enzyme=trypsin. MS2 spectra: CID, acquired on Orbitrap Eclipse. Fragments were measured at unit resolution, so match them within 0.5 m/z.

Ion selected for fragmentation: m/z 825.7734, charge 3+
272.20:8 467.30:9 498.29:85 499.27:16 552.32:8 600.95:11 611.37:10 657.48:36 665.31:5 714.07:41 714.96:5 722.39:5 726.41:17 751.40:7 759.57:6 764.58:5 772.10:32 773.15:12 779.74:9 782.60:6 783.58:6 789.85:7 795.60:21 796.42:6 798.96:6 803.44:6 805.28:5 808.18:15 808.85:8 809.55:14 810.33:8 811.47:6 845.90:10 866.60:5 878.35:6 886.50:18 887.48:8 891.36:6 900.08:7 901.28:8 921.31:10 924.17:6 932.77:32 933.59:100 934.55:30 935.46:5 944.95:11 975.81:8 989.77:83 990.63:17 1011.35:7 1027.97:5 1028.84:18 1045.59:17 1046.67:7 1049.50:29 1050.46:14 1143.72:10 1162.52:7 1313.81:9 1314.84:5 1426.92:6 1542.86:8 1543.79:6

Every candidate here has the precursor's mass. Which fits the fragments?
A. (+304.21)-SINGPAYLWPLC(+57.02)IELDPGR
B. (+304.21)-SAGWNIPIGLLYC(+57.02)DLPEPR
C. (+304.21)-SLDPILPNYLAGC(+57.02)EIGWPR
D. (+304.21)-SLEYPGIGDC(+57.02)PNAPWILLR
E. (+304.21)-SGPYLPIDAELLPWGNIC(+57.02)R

The answer is B. A count of matched b and y ions gives 3 for A, 13 for B, 2 for C, 1 for D and 3 for E.

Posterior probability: 99%
What each peak is:
| m/z | ion |
|---|---|
| 498.29 | y4 |
| 989.77 | b15(2+) |
| 714.07 | b11(2+) |
| 657.48 | b10(2+) |
| 932.77 | b14(2+) |
| 772.10 | y13(2+) |
| 1049.50 | y8 |
| 795.60 | b12(2+) |
| 886.50 | y7 |
| 726.41 | y6 |
| 499.27 | y4+i |
| 1050.46 | y8+i |
| 600.95 | b9(2+) |
| 1143.72 | b8 |
| 611.37 | y5 |
| 467.30 | b6(2+) |
| 1313.81 | b10 |
| 1542.86 | y13 |
| 887.48 | y7+i |
| 272.20 | y2 |
| 1162.52 | y9 |
| 1426.92 | b11 |
| 803.44 | b5-17 |
| 924.17 | b14-18(2+) |
| 1543.79 | y13+i |
| 866.60 | b13-18(2+) |
| 1314.84 | b10+i |